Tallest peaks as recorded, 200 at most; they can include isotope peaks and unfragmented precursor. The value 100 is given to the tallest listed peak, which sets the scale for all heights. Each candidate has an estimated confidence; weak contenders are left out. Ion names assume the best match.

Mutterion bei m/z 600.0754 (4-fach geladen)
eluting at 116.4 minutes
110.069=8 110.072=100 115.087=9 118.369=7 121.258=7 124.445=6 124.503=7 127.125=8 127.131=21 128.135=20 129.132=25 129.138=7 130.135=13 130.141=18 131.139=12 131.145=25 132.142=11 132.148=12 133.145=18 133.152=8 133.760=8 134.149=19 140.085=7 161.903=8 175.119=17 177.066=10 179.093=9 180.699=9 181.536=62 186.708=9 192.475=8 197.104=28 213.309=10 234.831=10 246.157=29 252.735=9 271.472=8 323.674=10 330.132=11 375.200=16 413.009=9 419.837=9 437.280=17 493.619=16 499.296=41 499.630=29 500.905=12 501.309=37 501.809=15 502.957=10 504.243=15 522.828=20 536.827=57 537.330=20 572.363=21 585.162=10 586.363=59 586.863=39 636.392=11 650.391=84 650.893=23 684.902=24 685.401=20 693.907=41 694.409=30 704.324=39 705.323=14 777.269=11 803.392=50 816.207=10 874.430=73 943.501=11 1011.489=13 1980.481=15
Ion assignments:
| m/z | ion |
|---|---|
| 110.072 | Imm-H |
| 127.125 | reporter |
| 127.131 | reporter |
| 128.135 | reporter |
| 129.132 | reporter |
| 129.138 | reporter |
| 130.135 | reporter |
| 130.141 | reporter |
| 131.139 | reporter |
| 131.145 | reporter |
| 132.142 | reporter |
| 132.148 | reporter |
| 133.145 | reporter |
| 133.152 | reporter |
| 134.149 | reporter |
| 175.119 | y1 |
| 246.157 | y2 |
| 330.132 | AEE internal |
| 375.200 | y3 |
| 437.280 | b5++ |
| 501.309 | b6++ |
| 501.809 | b6++ isotope |
| 504.243 | y4 |
| 536.827 | b7++ |
| 537.330 | b7++ isotope |
| 586.363 | b8++ |
| 586.863 | b8++ isotope |
| 650.391 | b9++ |
| 650.893 | b9++ isotope |
| 684.902 | b10-H2O++ |
| 685.401 | b10-H2O++ isotope |
| 693.907 | b10++ |
| 694.409 | b10++ isotope |
| 704.324 | y6 |
| 705.323 | y6 isotope |
| 803.392 | y7 |
| 874.430 | y8 |
| 1011.489 | y9 |
Best hit: [TMTpro]-LRGIEQAVQSHAVAEEEAR [confident]
Chemical formula: C95[13C]7H170N30[15N]2O34
Precursor error: -0.3 ppm
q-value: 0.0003
Taxon: Mus musculus
Precursor neutral mass: 2396.272 Da
Stretches of unproven order: L1-E5, A14-E15

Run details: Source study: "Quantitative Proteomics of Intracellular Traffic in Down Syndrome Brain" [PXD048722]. The sample analysed here came from Mus musculus. Cortex synaptic (Triton-insoluble) fraction; urea/thiourea extraction, barocycler trypsin digestion, TMTpro 16plex labelling, high-pH reversed-phase fractionation with concatenation; nanoLC C18 on Orbitrap Eclipse with FAIMS (CV -45/-60/-75), HCD MS2. Sample conditions: strain: Ts65Dn x B6C3F1 offspring; material: cerebral cortex synaptic fraction; extract: Triton-insoluble synaptic fraction. Protein digestion was performed with trypsin.